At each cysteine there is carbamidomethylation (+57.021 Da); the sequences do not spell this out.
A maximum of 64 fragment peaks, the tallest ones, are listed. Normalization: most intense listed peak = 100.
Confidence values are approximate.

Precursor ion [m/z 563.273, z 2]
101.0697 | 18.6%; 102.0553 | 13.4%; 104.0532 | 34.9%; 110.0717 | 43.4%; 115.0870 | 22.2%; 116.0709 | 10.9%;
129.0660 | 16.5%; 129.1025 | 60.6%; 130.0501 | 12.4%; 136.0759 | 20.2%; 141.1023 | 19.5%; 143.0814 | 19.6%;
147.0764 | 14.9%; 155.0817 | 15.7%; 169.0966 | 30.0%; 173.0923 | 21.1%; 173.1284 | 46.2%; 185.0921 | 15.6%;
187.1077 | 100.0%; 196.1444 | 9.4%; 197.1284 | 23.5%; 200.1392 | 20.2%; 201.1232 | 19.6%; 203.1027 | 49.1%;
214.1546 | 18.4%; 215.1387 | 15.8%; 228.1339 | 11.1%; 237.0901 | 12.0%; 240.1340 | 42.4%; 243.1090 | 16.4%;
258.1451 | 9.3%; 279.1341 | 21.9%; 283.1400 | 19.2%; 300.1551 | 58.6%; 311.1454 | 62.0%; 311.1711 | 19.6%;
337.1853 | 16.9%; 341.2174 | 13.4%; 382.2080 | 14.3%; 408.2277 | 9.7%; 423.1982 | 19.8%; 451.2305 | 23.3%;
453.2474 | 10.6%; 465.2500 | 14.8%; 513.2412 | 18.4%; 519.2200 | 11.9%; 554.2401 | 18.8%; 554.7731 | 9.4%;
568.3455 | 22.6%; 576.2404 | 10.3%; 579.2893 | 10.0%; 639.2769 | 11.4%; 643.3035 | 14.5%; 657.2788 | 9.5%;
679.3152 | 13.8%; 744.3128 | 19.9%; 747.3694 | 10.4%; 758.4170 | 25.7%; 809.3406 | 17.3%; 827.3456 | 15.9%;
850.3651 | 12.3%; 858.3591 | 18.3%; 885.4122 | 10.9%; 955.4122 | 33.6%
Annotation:
imm(Q) 101.0697
imm(M) 104.0532
a2 115.0870
b2 143.0814
y2 237.0901
b3 240.1340
b4 311.1711
b5 408.2277
y5 519.2200
y6 576.2404
Proposed peptide: AAPAPAAGPGQMS (confidence 90%)
Mods: none; Formula: C47H76N14O16S; Calculated monoisotopic mass: 1124.5284 Da; Share of listed intensity explained: 14%; Backbone bonds with an ion: 7 of 12; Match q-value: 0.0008; Protein: ATP synthase F(1) complex subunit delta, mitochondrial (Atp5f1d, Q9D3D9); Protein's organism: Mus musculus

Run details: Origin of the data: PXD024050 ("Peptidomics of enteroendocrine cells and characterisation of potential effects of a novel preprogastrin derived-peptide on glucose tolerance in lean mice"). This one is from Mus musculus. Proteolytic digestion was not part of the sample preparation. Acquisition instrument: Q Exactive.